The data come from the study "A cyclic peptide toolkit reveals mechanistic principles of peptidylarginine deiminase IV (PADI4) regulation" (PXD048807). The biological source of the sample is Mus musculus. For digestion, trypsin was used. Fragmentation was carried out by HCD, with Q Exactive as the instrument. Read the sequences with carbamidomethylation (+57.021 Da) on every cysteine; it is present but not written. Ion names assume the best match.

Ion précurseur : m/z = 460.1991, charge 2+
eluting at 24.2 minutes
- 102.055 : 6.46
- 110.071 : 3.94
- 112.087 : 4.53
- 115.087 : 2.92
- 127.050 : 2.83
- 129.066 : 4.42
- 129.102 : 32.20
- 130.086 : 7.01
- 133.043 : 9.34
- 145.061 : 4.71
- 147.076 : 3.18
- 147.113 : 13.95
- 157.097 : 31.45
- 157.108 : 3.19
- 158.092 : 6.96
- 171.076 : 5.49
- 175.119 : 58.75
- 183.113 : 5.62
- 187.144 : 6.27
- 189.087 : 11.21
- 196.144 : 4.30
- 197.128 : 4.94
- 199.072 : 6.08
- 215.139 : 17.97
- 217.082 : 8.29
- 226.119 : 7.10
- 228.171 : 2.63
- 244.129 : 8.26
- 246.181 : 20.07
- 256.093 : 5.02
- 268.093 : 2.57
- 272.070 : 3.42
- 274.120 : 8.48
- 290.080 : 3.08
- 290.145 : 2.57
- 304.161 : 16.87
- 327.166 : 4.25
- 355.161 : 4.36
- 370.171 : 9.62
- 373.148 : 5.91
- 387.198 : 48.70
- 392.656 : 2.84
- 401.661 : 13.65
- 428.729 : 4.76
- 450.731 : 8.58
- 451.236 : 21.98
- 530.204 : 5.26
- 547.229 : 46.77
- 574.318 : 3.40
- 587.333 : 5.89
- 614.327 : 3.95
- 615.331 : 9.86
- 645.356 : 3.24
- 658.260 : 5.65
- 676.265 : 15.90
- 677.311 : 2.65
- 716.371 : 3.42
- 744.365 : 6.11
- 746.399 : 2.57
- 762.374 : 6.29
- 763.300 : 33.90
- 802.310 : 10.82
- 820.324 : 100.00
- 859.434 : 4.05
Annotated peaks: 175.12 [y_1 +R], 290.15 [y_2 +D], 387.20 [y_3 +P], 547.23 [y_4 +C], 274.12 [y_4²⁺], 676.27 [y_5 +E], 763.30 [y_6 +S], 820.32 [y_7 +G], 157.10 [b_2 +VG], 244.13 [b_3 +S], 157.11 [y_1-H2O], 158.09 [y_1-NH3], 370.17 [y_3-NH3], 530.20 [y_4-NH3], 658.26 [y_5-H2O], 373.15 [y_6-H2O²⁺], 802.31 [y_7-H2O], 401.66 [y_7-H2O²⁺], 226.12 [b_3-H2O], 355.16 [b_4-H2O], 129.10 [a_2], 127.05 [internal GS-H2O], 145.06 [internal GS], 189.09 [internal SE-CO], 199.07 [internal SE-H2O], 217.08 [internal SE], 272.07 [internal EC-H2O], 290.08 [internal EC], 102.06 [immonium E], 112.09 [immonium R-NH3], 133.04 [immonium C(cam)]
Ranked matches:
- VGSECPDR - very high
Modifications: only the fixed ones | Intensity explained: 70% | Bond coverage: 7 of 7